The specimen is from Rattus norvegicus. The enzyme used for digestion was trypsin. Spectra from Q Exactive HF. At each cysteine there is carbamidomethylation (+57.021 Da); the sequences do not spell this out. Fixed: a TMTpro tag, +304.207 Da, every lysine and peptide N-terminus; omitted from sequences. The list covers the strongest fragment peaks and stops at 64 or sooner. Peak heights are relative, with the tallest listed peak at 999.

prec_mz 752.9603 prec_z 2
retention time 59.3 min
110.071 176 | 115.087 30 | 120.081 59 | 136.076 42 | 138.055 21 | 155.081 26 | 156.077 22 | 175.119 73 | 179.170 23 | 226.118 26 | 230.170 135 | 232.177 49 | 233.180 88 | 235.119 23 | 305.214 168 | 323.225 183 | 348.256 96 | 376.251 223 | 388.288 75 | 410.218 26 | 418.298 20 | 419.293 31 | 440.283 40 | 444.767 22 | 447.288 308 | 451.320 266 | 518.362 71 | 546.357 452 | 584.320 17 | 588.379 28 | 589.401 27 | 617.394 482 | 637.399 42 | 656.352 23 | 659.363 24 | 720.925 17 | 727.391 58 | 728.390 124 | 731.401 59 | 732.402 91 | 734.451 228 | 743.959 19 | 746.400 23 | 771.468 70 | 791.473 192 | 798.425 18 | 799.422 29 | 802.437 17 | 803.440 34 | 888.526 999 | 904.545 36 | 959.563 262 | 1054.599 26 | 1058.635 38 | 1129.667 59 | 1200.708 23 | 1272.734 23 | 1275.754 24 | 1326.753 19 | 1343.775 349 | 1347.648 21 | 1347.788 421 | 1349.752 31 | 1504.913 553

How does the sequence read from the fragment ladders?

Charge 2+ and m/z 752.9603 put the neutral mass of the precursor at 1503.906 Da.

The y ions, taken from the C-terminus, build up from water plus a proton (19.018):
y1 451.320: +432.302 = K(+304.21)
y2 637.399: +186.079 = W
y3 734.451: +97.052 = P
y4 791.473: +57.022 = G
y5 888.526: +97.053 = P
y6 959.563: +71.037 = A
y7 1058.635: +99.072 = V
y8 1129.667: +71.032 = A
Subtract the last y ion from the whole peptide (MH+): 375.25 = A with the terminal +304.21

In the b series, reading runs from the N-terminus and begins at a proton (1.007):
b1 376.251: +375.244 = A with the terminal +304.21
b2 447.288: +71.037 = A
b3 546.357: +99.069 = V
b4 617.394: +71.037 = A
b6 771.468: +154.074 = a gap that may be G + P (this step gives no order)
b8 1054.599: +283.131 = a gap that may be P + W (this step gives no order)
How far from the last b ion to MH+ minus water? 432.30 = K(+304.21)

The assignment is AAVAPGPWK, and calculation gives its mass as 1503.906 Da.

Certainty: confident
Marked peaks:
888.526 y5
1504.913 p
617.394 b4
546.357 b3
447.288 b2
451.320 y1
959.563 y6
734.451 y3
376.251 b1
791.473 y4
305.214 whole tag
348.256 a1
518.362 a3
771.468 b6
1129.667 y8
637.399 y2
1058.635 y7
419.293 a2
589.401 a4
155.081 internal PG
1054.599 b8
226.118 internal APG
444.767 y5^2+
743.959 p-H2O^2+